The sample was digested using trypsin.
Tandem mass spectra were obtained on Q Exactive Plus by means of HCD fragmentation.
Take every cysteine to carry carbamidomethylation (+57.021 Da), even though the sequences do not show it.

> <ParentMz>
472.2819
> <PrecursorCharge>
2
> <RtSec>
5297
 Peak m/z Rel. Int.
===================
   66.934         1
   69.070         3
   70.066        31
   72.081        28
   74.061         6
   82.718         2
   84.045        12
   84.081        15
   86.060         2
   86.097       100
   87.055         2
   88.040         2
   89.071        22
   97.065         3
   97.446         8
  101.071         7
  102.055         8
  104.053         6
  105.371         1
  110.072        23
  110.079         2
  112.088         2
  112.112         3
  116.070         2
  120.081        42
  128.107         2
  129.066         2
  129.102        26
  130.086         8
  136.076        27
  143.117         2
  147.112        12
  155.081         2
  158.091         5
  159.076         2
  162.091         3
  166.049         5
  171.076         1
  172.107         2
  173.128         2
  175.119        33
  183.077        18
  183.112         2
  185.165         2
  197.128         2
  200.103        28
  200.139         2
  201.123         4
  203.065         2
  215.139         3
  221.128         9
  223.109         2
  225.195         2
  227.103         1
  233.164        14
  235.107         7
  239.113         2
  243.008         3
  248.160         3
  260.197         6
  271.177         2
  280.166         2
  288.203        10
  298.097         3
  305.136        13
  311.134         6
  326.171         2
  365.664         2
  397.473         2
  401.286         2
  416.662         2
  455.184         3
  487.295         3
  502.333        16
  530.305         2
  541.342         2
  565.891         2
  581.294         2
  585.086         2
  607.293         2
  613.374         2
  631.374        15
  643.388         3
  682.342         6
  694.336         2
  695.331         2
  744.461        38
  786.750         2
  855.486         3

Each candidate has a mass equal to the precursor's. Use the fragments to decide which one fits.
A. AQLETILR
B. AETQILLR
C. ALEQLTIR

AQLETILR, candidate A.

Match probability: 0.99
Identified fragments: 175.119 = y1, 288.203 = y2, 401.286 = y3, 502.333 = y4, 631.374 = y5, 744.461 = y6, 200.103 = b2, 158.091 = y1-NH3, 271.177 = y2-NH3, 855.486 = y7-NH3, 183.077 = b2-NH3, 172.107 = a2, 74.061 = T immonium, 84.045 = E-H2O immonium, 86.097 = L/I immonium, 101.071 = Q immonium, 102.055 = E immonium, 112.088 = R-NH3 immonium